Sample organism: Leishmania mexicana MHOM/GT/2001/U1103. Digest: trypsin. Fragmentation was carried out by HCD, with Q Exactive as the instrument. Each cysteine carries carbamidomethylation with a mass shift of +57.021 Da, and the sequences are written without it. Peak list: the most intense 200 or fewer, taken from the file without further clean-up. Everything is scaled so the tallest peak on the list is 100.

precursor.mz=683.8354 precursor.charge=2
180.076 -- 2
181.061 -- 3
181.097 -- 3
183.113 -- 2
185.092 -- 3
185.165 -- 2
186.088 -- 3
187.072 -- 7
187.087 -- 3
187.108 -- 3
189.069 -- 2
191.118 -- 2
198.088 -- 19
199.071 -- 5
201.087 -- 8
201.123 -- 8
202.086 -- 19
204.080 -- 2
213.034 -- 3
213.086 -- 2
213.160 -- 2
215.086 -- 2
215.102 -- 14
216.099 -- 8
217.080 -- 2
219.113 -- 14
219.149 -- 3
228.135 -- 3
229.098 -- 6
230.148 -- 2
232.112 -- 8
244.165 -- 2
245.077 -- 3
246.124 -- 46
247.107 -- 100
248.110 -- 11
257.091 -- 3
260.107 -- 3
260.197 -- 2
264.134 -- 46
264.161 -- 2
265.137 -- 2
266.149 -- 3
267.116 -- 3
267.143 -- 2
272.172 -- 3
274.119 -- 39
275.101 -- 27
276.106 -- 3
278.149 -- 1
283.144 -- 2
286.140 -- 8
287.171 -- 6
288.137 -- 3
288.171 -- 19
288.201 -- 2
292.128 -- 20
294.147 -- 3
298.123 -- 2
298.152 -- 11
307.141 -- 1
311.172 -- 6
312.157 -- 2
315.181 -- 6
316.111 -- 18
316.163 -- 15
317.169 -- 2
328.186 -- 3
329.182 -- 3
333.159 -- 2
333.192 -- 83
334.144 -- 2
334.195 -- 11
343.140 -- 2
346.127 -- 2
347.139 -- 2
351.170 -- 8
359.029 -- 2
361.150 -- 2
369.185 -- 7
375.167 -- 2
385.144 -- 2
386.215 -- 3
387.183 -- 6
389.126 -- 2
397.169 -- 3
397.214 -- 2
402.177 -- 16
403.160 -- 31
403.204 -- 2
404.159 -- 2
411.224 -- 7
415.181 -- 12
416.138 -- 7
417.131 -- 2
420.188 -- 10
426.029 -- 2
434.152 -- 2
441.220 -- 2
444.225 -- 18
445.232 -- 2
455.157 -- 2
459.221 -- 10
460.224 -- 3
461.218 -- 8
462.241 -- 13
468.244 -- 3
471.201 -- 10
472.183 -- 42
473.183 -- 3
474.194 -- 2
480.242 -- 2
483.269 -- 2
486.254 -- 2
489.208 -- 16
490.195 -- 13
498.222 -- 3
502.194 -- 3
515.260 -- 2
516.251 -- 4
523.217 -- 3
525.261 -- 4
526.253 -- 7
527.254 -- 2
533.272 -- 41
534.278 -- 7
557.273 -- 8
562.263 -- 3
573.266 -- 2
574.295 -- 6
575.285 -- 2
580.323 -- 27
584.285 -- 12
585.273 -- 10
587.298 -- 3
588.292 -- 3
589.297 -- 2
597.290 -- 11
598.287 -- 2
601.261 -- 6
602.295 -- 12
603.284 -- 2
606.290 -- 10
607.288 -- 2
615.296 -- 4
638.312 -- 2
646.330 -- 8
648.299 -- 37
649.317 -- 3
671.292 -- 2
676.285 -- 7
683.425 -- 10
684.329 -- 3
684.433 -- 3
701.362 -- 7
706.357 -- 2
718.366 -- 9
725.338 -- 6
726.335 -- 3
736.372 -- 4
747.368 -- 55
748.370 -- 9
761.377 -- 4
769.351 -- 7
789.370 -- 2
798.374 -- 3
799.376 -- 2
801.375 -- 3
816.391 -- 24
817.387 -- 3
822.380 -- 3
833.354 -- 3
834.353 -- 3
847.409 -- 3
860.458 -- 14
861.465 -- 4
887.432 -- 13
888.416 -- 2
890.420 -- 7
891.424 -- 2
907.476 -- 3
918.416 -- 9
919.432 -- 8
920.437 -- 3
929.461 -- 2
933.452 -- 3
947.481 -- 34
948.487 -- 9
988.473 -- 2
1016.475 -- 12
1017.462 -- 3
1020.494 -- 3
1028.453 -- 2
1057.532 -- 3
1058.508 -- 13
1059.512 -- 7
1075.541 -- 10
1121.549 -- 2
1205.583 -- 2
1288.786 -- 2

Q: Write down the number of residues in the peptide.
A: The peptide is 11 residues long.

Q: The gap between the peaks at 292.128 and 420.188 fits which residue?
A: The step is 128.060; glutamine (Q) has residue mass 128.059 and matches it.

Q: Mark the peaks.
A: 333.192 (y2 +WK), 533.272 (y4 +AE), 648.299 (y5 +D), 747.368 (y6 +V), 860.458 (y7 +I), 947.481 (y8 +S), 1075.541 (y9 +Q), 292.128 (b2 +QY), 420.188 (b3 +Q), 315.181 (y2-H2O), 316.163 (y2-NH3), 444.225 (y3-H2O), 515.260 (y4-H2O), 516.251 (y4-NH3), 1057.532 (y9-H2O), 1058.508 (y9-NH3), 274.119 (b2-H2O), 275.101 (b2-NH3), 402.177 (b3-H2O), 403.160 (b3-NH3), 489.208 (b4-H2O), 490.195 (b4-NH3), 602.295 (b5-H2O), 701.362 (b6-H2O), 816.391 (b7-H2O), 887.432 (b8-H2O), 888.416 (b8-NH3), 1016.475 (b9-H2O), 264.134 (a2), 183.113 (internal SI-H2O), 185.165 (internal IV-CO), 187.072 (internal DA), 187.108 (internal VD-CO), 198.088 (internal QS-H2O), 201.087 (internal AE), 201.123 (internal SI), 213.160 (internal IV), 215.102 (internal VD), 216.099 (internal QS), 286.140 (internal VDA), 311.172 (internal QSI-H2O), 316.111 (internal DAE), 328.186 (internal IVD), 329.182 (internal QSI), 415.181 (internal VDAE), 502.194 (internal DAEW), 265.137 (a2+i), 276.106 (b2-NH3+i), 317.169 (y2-NH3+i), 334.195 (y2+i), 445.232 (y3-H2O+i), 534.278 (y4+i), 748.370 (y6+i), 861.465 (y7+i), 948.487 (y8+i), 1059.512 (y9-NH3+i)

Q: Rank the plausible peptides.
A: QYQSIVDAEWK
Confidence: 0.99
Runners-up: none

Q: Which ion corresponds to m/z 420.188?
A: The signal at m/z 420.188 is annotated b3: the first 3 residues (QYQ), charge 1+.

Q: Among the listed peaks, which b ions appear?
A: b2 and b3.

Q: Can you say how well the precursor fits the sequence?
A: Calculated m/z: 683.8355; error: -0.2 ppm.